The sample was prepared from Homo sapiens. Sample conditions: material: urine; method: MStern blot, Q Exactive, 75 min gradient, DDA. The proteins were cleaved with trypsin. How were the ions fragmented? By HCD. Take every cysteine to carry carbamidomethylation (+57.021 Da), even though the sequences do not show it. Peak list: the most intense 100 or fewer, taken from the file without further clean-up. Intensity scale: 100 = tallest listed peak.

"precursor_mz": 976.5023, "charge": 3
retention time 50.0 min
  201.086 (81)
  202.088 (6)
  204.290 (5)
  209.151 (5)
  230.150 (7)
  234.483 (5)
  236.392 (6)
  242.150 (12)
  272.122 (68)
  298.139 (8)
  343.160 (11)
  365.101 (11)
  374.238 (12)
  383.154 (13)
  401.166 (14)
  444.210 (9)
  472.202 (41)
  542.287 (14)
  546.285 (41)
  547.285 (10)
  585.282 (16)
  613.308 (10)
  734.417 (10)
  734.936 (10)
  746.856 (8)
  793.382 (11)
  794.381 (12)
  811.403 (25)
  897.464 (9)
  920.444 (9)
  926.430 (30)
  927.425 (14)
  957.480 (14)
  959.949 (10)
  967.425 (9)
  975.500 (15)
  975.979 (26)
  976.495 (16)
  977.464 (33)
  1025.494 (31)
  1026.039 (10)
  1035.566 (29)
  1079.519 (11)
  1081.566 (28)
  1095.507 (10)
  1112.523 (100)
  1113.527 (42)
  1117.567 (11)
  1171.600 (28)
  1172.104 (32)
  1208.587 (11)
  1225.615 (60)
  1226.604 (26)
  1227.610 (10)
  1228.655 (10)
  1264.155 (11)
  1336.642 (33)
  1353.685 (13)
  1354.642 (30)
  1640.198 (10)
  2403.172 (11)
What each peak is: 1112.523: y10; 201.086: b2; 272.122: b3; 1225.615: y11; 1113.527: y10 isotope; 472.202: b5; 546.285: y5; 1336.642: y12-NH3; 1172.104: y20++ isotope; 1025.494: y9; 926.430: y8; 1171.600: y20++; 1081.566: y19-NH3++; 811.403: y7; 585.282: b6; 401.166: b4; 927.425: y8 isotope; 383.154: b4-H2O; 1353.685: y12; 374.238: y3; 794.381: y7-NH3; 242.150: internal-QL; 343.160: internal-VDQ; 793.382: y7-H2O; 1208.587: y11-NH3; 1095.507: y10-NH3; 1026.039: y18++; 547.285: y5 isotope; 613.308: y11++; 444.210: a5; 230.150: internal-TK; 202.088: b2 isotope
Sequence: AEAEALYQTKVQQLQISVDQHGDNLK via the M+1 peak
ID confidence: 0.90
Theoretical neutral mass: 2925.4832 Da | Matched intensity: 69% | Backbone bonds with an ion: 14 of 25 | Source protein: Keratin, type II cytoskeletal 4 (KRT4, P19013) | Position in protein: 324-349 | Protein's organism: Homo sapiens | Measured neutral mass: 2926.485 Da (M+1 peak)